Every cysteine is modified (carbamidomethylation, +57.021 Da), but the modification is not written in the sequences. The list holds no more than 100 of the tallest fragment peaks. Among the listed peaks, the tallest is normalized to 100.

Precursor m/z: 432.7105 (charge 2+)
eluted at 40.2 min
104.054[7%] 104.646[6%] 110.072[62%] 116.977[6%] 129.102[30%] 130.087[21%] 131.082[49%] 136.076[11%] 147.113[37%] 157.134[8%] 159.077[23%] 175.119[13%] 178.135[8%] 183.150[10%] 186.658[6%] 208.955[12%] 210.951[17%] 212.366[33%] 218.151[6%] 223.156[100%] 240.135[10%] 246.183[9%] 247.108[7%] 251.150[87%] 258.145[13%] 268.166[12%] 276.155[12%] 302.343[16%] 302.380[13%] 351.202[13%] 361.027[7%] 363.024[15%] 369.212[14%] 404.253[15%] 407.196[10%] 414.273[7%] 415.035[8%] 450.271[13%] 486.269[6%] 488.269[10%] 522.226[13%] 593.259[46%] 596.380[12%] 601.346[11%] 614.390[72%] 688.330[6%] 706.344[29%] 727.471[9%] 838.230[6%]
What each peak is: 147.11 -> y1, 276.16 -> y2, 407.20 -> y3, 522.23 -> y4, 593.26 -> y5, 706.34 -> y6, 159.08 -> b2, 129.10 -> y1-H2O, 130.09 -> y1-NH3, 258.15 -> y2-H2O, 688.33 -> y6-H2O, 131.08 -> a2, 104.05 -> imm M
Plausible peptides:
  SAIADMEK (prob. 99%)
PTMs: none
Molecular formula: C35H61N9O14S
Explained intensity: 31%
Backbone bonds with an ion: 6 of 7
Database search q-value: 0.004
Specificity: one end was not made by the enzyme

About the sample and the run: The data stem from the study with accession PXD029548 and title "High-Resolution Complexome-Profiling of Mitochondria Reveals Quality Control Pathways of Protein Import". Sample origin: Saccharomyces cerevisiae. Recorded for this sample: material: isolated mitochondria; extract: digitonin-solubilised protein complexes, blue native gel slice; fraction: gel slice 113. Protease for the digest: trypsin. Instrument = Orbitrap Exploris 480.